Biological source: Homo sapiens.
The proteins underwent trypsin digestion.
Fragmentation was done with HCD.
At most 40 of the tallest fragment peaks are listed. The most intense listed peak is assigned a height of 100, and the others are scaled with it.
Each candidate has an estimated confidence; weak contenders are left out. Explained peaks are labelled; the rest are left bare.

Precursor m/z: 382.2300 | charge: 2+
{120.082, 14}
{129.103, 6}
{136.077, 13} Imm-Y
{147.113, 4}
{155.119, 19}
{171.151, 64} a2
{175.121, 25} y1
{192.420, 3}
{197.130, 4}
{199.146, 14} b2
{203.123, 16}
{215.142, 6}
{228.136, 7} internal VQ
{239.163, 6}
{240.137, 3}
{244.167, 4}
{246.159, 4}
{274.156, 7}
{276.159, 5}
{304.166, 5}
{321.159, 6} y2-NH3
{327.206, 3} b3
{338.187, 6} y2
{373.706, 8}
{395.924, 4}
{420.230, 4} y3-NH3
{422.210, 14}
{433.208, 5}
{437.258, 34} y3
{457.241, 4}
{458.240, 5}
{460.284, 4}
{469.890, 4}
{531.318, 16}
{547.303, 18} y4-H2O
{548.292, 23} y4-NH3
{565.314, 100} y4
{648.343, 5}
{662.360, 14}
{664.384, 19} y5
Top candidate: VVQVYR (99%)
Formula: C35H58N10O9
Precursor mass error: +8.7 ppm
Backbone bonds with an ion: 5 of 5
Observed mass: 762.445 Da
Order not shown by the fragments: none